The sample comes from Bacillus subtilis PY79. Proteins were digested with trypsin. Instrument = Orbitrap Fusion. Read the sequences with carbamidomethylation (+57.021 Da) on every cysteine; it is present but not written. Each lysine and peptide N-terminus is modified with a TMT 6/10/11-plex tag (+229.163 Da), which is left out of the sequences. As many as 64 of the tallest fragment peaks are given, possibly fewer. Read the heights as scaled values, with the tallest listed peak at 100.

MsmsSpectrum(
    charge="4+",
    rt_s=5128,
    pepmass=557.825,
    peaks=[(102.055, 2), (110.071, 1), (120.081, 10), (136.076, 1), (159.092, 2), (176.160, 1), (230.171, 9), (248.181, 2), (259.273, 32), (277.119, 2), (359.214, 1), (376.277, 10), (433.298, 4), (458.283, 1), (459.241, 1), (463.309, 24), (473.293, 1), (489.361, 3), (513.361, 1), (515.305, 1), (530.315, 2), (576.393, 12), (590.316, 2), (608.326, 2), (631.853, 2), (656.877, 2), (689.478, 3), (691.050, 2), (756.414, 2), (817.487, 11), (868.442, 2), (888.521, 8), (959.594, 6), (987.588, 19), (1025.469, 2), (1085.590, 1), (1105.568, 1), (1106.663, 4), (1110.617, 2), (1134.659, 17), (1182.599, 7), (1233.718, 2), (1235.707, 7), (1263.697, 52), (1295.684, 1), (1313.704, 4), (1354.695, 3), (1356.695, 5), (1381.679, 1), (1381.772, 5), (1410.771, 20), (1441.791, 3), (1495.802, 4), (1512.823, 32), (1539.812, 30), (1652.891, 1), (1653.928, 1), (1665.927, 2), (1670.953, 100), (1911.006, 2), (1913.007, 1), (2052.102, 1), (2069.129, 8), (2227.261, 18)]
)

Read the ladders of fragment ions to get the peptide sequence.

From precursor m/z 557.825 and charge 4+, the neutral mass comes to 2227.271 Da.

From the C-terminus, the y series, with water plus one proton (19.018) as its origin:
y1 376.277: +357.259 = K(+229.16)
y2 463.309: +87.032 = S
y3 576.393: +113.084 = L/I
y4 689.478: +113.085 = L/I
Step from the last y ion to MH+: 1538.80 = an unresolved gap

b series, read from the N-terminus, beginning at a proton (1.007):
b? 817.487: +816.480 = an unresolved gap
b? 888.521: +71.034 = A
b? 987.588: +99.067 = V
b? 1134.659: +147.071 = F
b? 1263.697: +129.038 = E
b? 1410.771: +147.074 = F
b? 1539.812: +129.041 = E
b? 1652.891: +113.079 = L/I
Remainder from the last b ion to MH+ minus water: 557.38 = an unresolved gap

What the steps support is <gap 816.480>AVFEFELLSK; they leave the rest open. L = Leu or Ile.

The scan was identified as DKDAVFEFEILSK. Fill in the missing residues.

816.480 Da is (tmt)-DK(tmt)D, whose residues add up to 816.475.
Whole peptide: calculated 2227.271 Da, measured 2227.271.

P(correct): 0.99
Labelled peaks:
102.055 imm(E)
120.081 imm(F)
230.171 cleaved tag
277.119 FE internal
376.277 y_1
463.309 y_2
473.293 KD internal
576.393 y_3
689.478 y_4
817.487 b_3
888.521 b_4
959.594 a_5
987.588 b_5
1106.663 a_6
1134.659 b_6
1235.707 a_7
1263.697 b_7
1410.771 b_8
1539.812 b_9
1652.891 b_10